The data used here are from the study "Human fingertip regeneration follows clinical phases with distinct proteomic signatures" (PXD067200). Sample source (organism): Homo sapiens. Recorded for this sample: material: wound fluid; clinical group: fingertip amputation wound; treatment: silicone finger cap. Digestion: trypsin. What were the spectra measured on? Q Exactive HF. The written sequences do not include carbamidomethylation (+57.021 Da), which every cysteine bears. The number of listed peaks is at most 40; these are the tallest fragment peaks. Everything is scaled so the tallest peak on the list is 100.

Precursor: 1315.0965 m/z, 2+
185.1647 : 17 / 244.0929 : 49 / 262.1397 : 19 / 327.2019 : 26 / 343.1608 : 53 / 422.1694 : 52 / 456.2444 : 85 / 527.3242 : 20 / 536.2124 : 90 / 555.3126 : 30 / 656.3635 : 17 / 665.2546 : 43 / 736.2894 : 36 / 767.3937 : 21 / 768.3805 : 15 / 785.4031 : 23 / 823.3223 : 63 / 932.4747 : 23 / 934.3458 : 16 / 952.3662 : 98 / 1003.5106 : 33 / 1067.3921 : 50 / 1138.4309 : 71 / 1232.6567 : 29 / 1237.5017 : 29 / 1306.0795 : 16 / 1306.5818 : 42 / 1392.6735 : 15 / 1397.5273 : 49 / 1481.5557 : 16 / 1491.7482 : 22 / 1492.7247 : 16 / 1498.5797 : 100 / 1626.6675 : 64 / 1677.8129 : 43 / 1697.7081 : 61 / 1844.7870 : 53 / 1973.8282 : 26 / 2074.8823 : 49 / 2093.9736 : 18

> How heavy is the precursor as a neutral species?
First m/z − 1.00728, then × 2: 2628.178 Da.

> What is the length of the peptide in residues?
Length: 23 residues.

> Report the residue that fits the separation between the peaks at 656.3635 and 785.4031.
The distance between the peaks is 129.0396, which fits the residue mass of glutamate (E), 129.0426.

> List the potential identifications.
LVNEVTEFAKTCVADESAENCDK (prob. 99%)

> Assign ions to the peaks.
262.1397 y2, 422.1694 y3, 536.2124 y4, 665.2546 y5, 736.2894 y6, 823.3223 y7, 952.3662 y8, 1067.3921 y9, 1138.4309 y10, 1237.5017 y11, 1397.5273 y12, 1498.5797 y13, 1626.6675 y14, 1697.7081 y15, 1844.7870 y16, 1973.8282 y17, 2074.8823 y18, 327.2019 b3, 456.2444 b4, 555.3126 b5, 656.3635 b6, 785.4031 b7, 932.4747 b8, 1003.5106 b9, 1232.6567 b11, 1392.6735 b12, 1491.7482 b13, 1677.8129 b15, 2093.9736 b19, 1481.5557 y13-NH3, 767.3937 b7-H2O, 768.3805 b7-NH3, 185.1647 a2, 1306.0795 p-H2O^2, 1306.5818 p-NH3^2, 244.0929 NE internal, 343.1608 VNE internal